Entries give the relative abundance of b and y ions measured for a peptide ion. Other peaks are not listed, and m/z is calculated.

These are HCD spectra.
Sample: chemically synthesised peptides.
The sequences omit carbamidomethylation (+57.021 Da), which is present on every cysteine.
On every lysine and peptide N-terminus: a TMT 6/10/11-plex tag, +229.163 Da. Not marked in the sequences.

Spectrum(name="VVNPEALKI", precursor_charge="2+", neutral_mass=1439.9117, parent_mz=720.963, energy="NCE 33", peak_list=[
    (329.24,10000,"b1"),
    (428.31,6099,"b2"),
    (450.29,500,"y6++"),
    (489.36,2500,"y2"),
    (542.35,6802,"b3"),
    (602.44,1200,"y3"),
    (639.40,200,"b4"),
    (655.42,4399,"b8++"),
    (673.48,1801,"y4"),
    (768.45,1200,"b5"),
    (802.52,300,"y5"),
    (839.48,700,"b6"),
    (899.58,3601,"y6"),
    (952.57,600,"b7"),
    (1013.62,1801,"y7"),
    (1112.69,2000,"y8")
])

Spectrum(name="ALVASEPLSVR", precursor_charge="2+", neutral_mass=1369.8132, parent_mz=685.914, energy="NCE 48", peak_list=[
    (175.12,7300,"y1"),
    (274.19,1100,"y2"),
    (301.21,10000,"b1"),
    (361.22,900,"y3"),
    (414.29,6699,"b2"),
    (474.30,200,"y4"),
    (513.36,3999,"b3"),
    (571.36,4299,"y5"),
    (584.40,2800,"b4"),
    (671.43,1700,"b5"),
    (700.40,200,"y6"),
    (787.43,300,"y7"),
    (800.47,1700,"b6"),
    (858.47,500,"y8"),
    (897.52,100,"b7"),
    (957.54,400,"y9"),
    (1070.62,300,"y10")
])

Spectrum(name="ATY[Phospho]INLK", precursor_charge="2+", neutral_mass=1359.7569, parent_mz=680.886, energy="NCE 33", peak_list=[
    (301.21,10000,"b1"),
    (376.28,8901,"y1"),
    (402.26,3201,"b2"),
    (489.36,3301,"y2"),
    (530.79,300,"y6++"),
    (603.40,3601,"y3"),
    (645.28,2300,"b3"),
    (716.49,2700,"y4"),
    (758.37,2200,"b4"),
    (872.41,2800,"b5"),
    (959.52,1100,"y5"),
    (985.50,2600,"b6"),
    (1060.56,4399,"y6")
])

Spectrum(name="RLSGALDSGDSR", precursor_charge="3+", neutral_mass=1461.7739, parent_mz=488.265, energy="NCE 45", peak_list=[
    (175.12,5698,"y1"),
    (193.64,1400,"b1++"),
    (250.18,200,"b2++"),
    (262.15,10000,"y2"),
    (293.70,300,"b3++"),
    (322.21,800,"b4++"),
    (357.73,1100,"b5++"),
    (377.18,400,"y3"),
    (386.27,600,"b1"),
    (414.27,800,"b6++"),
    (434.20,1000,"y4"),
    (471.78,3401,"b7++"),
    (515.30,500,"b8++"),
    (521.23,3999,"y5"),
    (543.81,400,"b9++"),
    (601.32,400,"b10++"),
    (636.26,2100,"y6"),
    (643.41,1200,"b4"),
    (714.45,1300,"b5"),
    (749.34,400,"y7"),
    (820.38,100,"y8"),
    (827.53,100,"b6"),
    (877.40,300,"y9"),
    (942.56,400,"b7"),
    (964.43,300,"y10"),
    (1077.52,200,"y11")
])

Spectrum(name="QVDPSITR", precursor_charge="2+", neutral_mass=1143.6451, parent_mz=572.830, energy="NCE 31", peak_list=[
    (175.12,300,"y1"),
    (358.23,300,"b1"),
    (457.30,100,"b2"),
    (572.32,6201,"b3"),
    (573.34,10000,"y5"),
    (756.41,200,"b5"),
    (787.43,100,"y7"),
    (869.49,200,"b6"),
    (970.54,100,"b7")
])

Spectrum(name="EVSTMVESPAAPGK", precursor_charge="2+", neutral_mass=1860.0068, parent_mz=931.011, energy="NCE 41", peak_list=[
    (359.21,10000,"b1"),
    (376.28,5591,"y1"),
    (433.30,430,"y2"),
    (458.28,1183,"b2"),
    (530.35,3225,"y3"),
    (545.31,1183,"b3"),
    (601.39,1183,"y4"),
    (646.36,1613,"b4"),
    (672.42,215,"y5"),
    (769.48,538,"y6"),
    (777.40,1613,"b5"),
    (856.51,2473,"y7"),
    (876.47,1290,"b6"),
    (985.55,2043,"y8"),
    (1005.51,860,"b7"),
    (1092.54,215,"b8"),
    (1215.66,107,"y10"),
    (1260.63,215,"b10")
])

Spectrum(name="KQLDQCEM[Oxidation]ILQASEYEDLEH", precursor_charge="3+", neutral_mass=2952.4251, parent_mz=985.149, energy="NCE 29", peak_list=[
    (156.08,10000,"y1"),
    (285.12,2700,"y2"),
    (294.22,100,"b1++"),
    (358.25,200,"b2++"),
    (398.20,1801,"y3"),
    (414.79,500,"b3++"),
    (472.30,7100,"b4++"),
    (513.23,1600,"y4"),
    (536.33,800,"b5++"),
    (587.43,400,"b1"),
    (616.35,1000,"b6++"),
    (642.27,900,"y5"),
    (680.87,3201,"b7++"),
    (715.49,200,"b2"),
    (754.39,5801,"b8++"),
    (805.34,1400,"y6"),
    (810.93,6899,"b9++"),
    (828.57,300,"b3"),
    (867.47,6001,"b10++"),
    (931.50,4600,"b11++"),
    (934.38,600,"y7"),
    (943.60,1200,"b4"),
    (967.02,3301,"b12++"),
    (1010.53,700,"b13++"),
    (1021.41,1700,"y8"),
    (1071.66,300,"b5"),
    (1075.06,1300,"b14++"),
    (1092.45,2000,"y9"),
    (1156.59,500,"b15++"),
    (1220.51,1100,"y10"),
    (1221.11,500,"b16++"),
    (1231.69,100,"b6"),
    (1278.62,1300,"b17++"),
    (1333.59,1100,"y11"),
    (1335.16,500,"b18++"),
    (1360.73,300,"b7"),
    (1399.69,1300,"b19++"),
    (1446.67,300,"y12"),
    (1620.85,100,"b9")
])

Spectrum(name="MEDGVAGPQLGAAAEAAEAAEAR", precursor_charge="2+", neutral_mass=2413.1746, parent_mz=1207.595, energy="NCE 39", peak_list=[
    (175.12,2300,"y1"),
    (246.16,4500,"y2"),
    (361.21,2800,"b1"),
    (375.20,600,"y3"),
    (446.24,600,"y4"),
    (490.25,2700,"b2"),
    (517.27,3601,"y5"),
    (605.28,10000,"b3"),
    (646.32,800,"y6"),
    (662.30,6201,"b4"),
    (717.35,700,"y7"),
    (761.37,6201,"b5"),
    (788.39,3000,"y8"),
    (832.41,5498,"b6"),
    (889.43,4299,"b7"),
    (917.43,800,"y9"),
    (988.47,700,"y10"),
    (1059.51,1200,"y11"),
    (1114.54,1500,"b9"),
    (1130.54,900,"y12"),
    (1187.57,3000,"y13"),
    (1227.62,1100,"b10"),
    (1284.65,500,"b11"),
    (1300.65,1400,"y14"),
    (1355.68,700,"b12"),
    (1525.76,2100,"y16"),
    (1582.78,2800,"y17"),
    (1653.82,1801,"y18"),
    (1809.91,1500,"y20")
])

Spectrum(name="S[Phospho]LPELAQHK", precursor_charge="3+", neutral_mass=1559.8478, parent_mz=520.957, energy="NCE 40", peak_list=[
    (257.17,4500,"y2++"),
    (321.20,100,"y3++"),
    (356.72,500,"y4++"),
    (376.28,10000,"y1"),
    (397.17,1300,"b1"),
    (510.25,1500,"b2"),
    (513.33,6499,"y2"),
    (526.31,500,"y7++"),
    (641.39,1200,"y3"),
    (712.43,1200,"y4"),
    (736.35,3999,"b4"),
    (825.51,200,"y5"),
    (849.43,1200,"b5"),
    (920.47,600,"b6"),
    (1048.53,200,"b7")
])

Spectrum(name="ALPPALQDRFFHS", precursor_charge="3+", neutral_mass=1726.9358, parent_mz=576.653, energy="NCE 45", peak_list=[
    (243.11,900,"y2"),
    (301.21,4800,"b1"),
    (414.29,10000,"b2"),
    (511.34,400,"b3"),
    (596.36,1100,"b9++"),
    (669.89,100,"b10++"),
    (679.43,1000,"b5"),
    (693.35,300,"y5"),
    (792.52,300,"b6"),
    (808.37,200,"y6"),
    (936.43,300,"y7"),
    (1035.60,200,"b8"),
    (1049.52,200,"y8"),
    (1120.55,200,"y9"),
    (1217.61,200,"y10")
])

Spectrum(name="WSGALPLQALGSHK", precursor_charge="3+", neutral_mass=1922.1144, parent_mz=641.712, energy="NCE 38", peak_list=[
    (257.17,1899,"y2++"),
    (300.69,900,"y3++"),
    (329.20,1500,"y4++"),
    (376.28,3401,"y1"),
    (385.74,1100,"y5++"),
    (416.25,600,"b1"),
    (485.29,300,"y7++"),
    (503.28,300,"b2"),
    (513.33,2200,"y2"),
    (560.30,600,"b3"),
    (590.36,600,"y9++"),
    (600.37,1400,"y3"),
    (631.34,4800,"b4"),
    (657.39,5200,"y4"),
    (744.42,10000,"b5"),
    (770.47,1801,"y5"),
    (841.51,1700,"y6"),
    (954.56,1500,"b7"),
    (969.57,400,"y7"),
    (1082.65,500,"y8"),
    (1153.66,300,"b9"),
    (1179.70,200,"y9")
])

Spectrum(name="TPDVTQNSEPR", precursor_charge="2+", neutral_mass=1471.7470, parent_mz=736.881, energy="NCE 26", peak_list=[
    (175.12,300,"y1"),
    (272.17,10000,"y2"),
    (331.22,9102,"b1"),
    (488.25,200,"y4"),
    (543.30,5000,"b3"),
    (571.78,700,"y10++"),
    (602.29,300,"y5"),
    (642.37,800,"b4"),
    (730.35,300,"y6"),
    (743.41,300,"b5"),
    (831.40,700,"y7"),
    (871.47,200,"b6"),
    (930.46,5000,"y8"),
    (985.52,400,"b7"),
    (1045.49,200,"y9"),
    (1072.55,300,"b8"),
    (1142.54,9399,"y10"),
    (1201.59,7798,"b9"),
    (1298.64,300,"b10")
])

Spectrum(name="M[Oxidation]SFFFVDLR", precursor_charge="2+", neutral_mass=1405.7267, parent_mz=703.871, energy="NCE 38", peak_list=[
    (175.12,1400,"y1"),
    (288.20,10000,"y2"),
    (377.21,200,"b1"),
    (611.31,100,"b3"),
    (758.37,200,"b4"),
    (796.44,100,"y6"),
    (905.44,100,"b5"),
    (943.50,300,"y7"),
    (1030.54,300,"y8"),
    (1119.54,200,"b7")
])